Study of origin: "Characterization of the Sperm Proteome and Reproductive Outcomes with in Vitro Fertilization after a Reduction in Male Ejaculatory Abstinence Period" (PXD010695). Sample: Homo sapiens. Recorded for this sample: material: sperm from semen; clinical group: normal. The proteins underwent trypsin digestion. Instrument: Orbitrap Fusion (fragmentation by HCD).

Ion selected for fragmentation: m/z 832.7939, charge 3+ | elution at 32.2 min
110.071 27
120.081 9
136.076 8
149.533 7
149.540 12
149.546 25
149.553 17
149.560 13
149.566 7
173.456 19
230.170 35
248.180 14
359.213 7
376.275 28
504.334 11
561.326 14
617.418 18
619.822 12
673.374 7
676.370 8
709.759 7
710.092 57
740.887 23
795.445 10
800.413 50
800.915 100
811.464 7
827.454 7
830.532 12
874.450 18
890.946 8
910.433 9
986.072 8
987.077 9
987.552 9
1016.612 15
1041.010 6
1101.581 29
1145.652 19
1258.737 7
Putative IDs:
#1 [TMT6plex]-SLMPSEINHLEWNVLQK[TMT6plex] - 99%
Modified residues: a TMT 6/10/11-plex tag on the N-terminus and a TMT 6/10/11-plex tag on K17; Formula: C107[13C]8H184N26[15N]2O31S; Theoretical neutral mass: 2495.3612 Da; Share of listed intensity explained: 40%; Bond coverage: 11 of 16; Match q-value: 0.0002; Order not fixed by the main ion series: S1-M3, P4-E6, I7-N8
Fragment ions: 376.28 = y1; 504.33 = y2; 617.42 = y3; 830.53 = y5; 1016.61 = y6; 1145.65 = y7; 1258.74 = y8; 561.33 = b3; 874.45 = b6; 1101.58 = b8; 619.82 = b9^2; 676.37 = b10^2; 740.89 = b11^2; 890.95 = b13^2; 110.07 = imm H; 230.17 = whole tag